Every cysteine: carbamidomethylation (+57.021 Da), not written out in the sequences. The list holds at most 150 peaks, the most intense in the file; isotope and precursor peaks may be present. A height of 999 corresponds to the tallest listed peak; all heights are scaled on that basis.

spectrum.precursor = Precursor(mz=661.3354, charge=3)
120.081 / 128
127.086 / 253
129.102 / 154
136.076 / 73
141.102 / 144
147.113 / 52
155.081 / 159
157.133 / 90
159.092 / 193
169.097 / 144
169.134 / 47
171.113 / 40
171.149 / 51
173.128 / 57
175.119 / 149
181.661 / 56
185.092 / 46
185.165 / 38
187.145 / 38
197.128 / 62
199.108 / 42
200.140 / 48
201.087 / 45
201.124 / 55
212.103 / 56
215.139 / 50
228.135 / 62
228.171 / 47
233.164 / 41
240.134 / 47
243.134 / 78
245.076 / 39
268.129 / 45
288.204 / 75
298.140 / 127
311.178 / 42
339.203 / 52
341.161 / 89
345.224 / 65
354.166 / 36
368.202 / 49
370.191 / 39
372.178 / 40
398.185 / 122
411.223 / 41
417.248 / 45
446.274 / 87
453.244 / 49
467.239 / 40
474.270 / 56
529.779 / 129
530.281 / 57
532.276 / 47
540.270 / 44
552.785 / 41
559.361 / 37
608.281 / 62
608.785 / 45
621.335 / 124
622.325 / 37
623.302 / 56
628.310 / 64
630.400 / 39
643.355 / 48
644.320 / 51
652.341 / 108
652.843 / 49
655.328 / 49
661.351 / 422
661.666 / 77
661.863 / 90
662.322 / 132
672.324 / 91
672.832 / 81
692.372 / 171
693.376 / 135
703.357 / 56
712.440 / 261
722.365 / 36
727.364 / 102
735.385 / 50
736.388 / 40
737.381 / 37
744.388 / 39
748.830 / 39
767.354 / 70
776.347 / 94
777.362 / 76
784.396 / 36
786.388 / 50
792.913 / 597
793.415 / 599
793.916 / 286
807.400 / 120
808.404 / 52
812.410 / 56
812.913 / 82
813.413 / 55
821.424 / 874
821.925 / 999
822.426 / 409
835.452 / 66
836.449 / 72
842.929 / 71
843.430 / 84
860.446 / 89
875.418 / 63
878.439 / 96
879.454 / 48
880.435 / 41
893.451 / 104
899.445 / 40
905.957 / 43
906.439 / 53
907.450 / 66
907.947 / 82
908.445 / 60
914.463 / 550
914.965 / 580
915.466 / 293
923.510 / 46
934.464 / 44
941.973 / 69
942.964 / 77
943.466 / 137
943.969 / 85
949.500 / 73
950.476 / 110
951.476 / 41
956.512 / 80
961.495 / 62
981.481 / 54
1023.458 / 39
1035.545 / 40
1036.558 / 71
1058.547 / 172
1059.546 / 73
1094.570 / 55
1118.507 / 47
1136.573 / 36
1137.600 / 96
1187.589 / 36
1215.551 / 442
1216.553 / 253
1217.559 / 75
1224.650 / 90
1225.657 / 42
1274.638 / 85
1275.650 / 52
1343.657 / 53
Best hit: GPWGPGRPVEAADAFEAVR
Probability: 0.99
Modifications: none; Monoisotopic mass: 1980.9806 Da; Precursor mass error: +1.9 ppm; Intensity explained: 49%; Cleavages seen: 12 of 18; From protein: Phenylalanine--tRNA ligase beta subunit (pheT, P9WFU1); Position in protein: 642-660; Species: Mycobacterium tuberculosis; Order not shown by the fragments: G1-P2, G6-R7, P8-A11, A17-V18
Labelled peaks:
ion	m/z
imm F	120.081
a2+	127.086
b2+	155.081
imm W	159.092
y1+	175.119
internal GPG	212.103
b3+	341.161
y3+	345.224
internal GPGR	368.202
b4+	398.185
y4+	474.270
b11++	552.785
y5+	621.335
prec-H2O+++	655.328
b14-H2O++	672.324
b14-H2O++ M+1	672.832
y6+	692.372
y6+ M+1	693.376
y14-H2O++	735.385
y14++	744.388
y15-NH3++	784.396
y15++	792.913
y15++ M+1	793.415
y15++ M+2	793.916
y7+	807.400
y7+ M+1	808.404
y16-H2O++	812.410
y16-NH3++	812.913
y16-NH3++ M+1	813.413
y16++	821.424
y16++ M+1	821.925
y16++ M+2	822.426
y8+	878.439
y17-NH3++	905.957
y17++	914.463
y17++ M+1	914.965
y17++ M+2	915.466
y12+	1274.638
y12+ M+1	1275.650
b14-H2O+	1343.657
Apparently also in the isolation window: VVPGSVTGVEPTDDALSLAR (3+), giving y4+ 446.274, y5+ 559.361, y8+ 860.446, y9+ 961.495, y10+ 1058.547, y11+ 1187.589

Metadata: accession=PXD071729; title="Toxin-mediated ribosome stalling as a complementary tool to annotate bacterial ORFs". Sample organism: Mycobacterium tuberculosis H37Rv. Proteolysis: trypsin. Spectra were acquired on Orbitrap Eclipse.